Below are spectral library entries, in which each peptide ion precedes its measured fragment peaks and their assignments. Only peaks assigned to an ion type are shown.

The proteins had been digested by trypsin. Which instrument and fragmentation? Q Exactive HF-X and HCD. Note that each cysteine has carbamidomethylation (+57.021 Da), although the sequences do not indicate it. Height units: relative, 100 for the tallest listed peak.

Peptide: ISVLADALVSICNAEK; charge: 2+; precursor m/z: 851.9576
129.1026 23 y1-H2O
130.0857 11 y1-NH3
147.1126 28 y1
157.1335 12 internal LA-CO
173.1279 24 a2
183.1134 23 b2-H2O
185.1283 12 internal LA
185.1647 18 internal VL-CO
186.0870 22 internal NA
187.1076 12 internal SV
201.1242 45 b2
213.1598 15 internal VL
258.1459 12 y2-H2O
282.1805 79 b3-H2O
284.1960 15 internal VLA
300.1555 23 internal LAD
300.1922 50 b3
461.2378 11 y4
621.2656 53 y5
652.3639 18 b7-H2O
670.3876 11 b7
734.3463 19 y6
821.3818 100 y7
920.4474 71 y8
1033.5278 37 y9
1104.5642 38 y10
1219.5876 73 y11
1290.6422 57 y12
1403.7020 17 y13
Estimated confidence: very strong, 99%

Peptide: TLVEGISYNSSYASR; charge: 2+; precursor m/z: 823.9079
136.0748 24 imm Y
175.1185 18 y1
187.1432 58 a2
215.1386 78 b2
262.1470 10 y2
286.1393 18 internal VEG
314.2084 16 b3
583.2821 13 y5
784.3516 33 y7
815.3884 18 precursor-NH3^2+
947.4269 22 y8
1034.4529 100 y9
1147.5304 15 y10
1204.5465 51 y11
1333.5837 44 y12
1432.6582 17 y13
Estimated confidence: very strong, 99%

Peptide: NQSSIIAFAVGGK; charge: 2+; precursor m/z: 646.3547
101.0711 27 imm Q
120.0810 77 imm F
129.1022 88 y1-H2O
130.0863 26 y1-NH3
147.1127 70 y1
187.1082 12 y2-NH3
204.1348 16 y2
226.0822 71 b2-NH3
228.1347 19 internal AVG
243.1088 100 b2
261.1558 49 y3
313.1152 17 b3-NH3
360.2251 29 y4
399.1646 16 b4-H2O
431.2596 34 y5
578.3308 30 y6
649.3674 47 y7
762.4520 54 y8
875.5316 15 y9
962.5592 21 y10
1049.5985 56 y11
Estimated confidence: very strong, 99%

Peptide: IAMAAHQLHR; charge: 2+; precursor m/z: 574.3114
84.0450 18 imm Q-NH3
86.0968 89 imm L/I
101.0712 30 imm Q
104.0531 21 imm M
110.0712 34 imm H
112.0867 10 imm R-NH3
157.1328 30 a2
158.0926 15 y1-NH3
175.1187 100 y1
185.1286 41 b2
203.0850 12 internal AM
274.1230 12 internal AMA
312.1795 11 y2
316.1696 18 b3
345.6955 24 y5^2+
381.2130 19 y6^2+
416.7340 14 y7^2+
482.2513 43 y8^2+
517.7692 38 y9^2+
553.3212 7 y4
565.3044 10 precursor-H2O^2+
690.3863 33 y5
761.4213 35 y6
832.4501 24 y7
963.4901 23 y8
1034.5203 13 y9
Estimated confidence: very strong, 99%

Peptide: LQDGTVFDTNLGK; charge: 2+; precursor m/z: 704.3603
101.0711 21 imm Q
120.0805 30 imm F
129.1021 35 y1-H2O
130.0854 12 y1-NH3
147.1122 29 y1
204.1336 36 y2
225.1220 49 b2-NH3
242.1493 99 b2
244.0915 20 internal QD
317.2169 19 y3
357.1774 17 b3
431.2586 17 y4
532.3074 48 y5
630.3032 15 y6-NH3
638.8082 15 y12-H2O^2+
639.2979 15 y12-NH3^2+
647.3303 36 y6
794.4025 72 y7
893.4695 45 y8
1051.5287 32 y10
1166.5648 100 y11
1277.5905 13 y12-NH3
Estimated confidence: very strong, 99%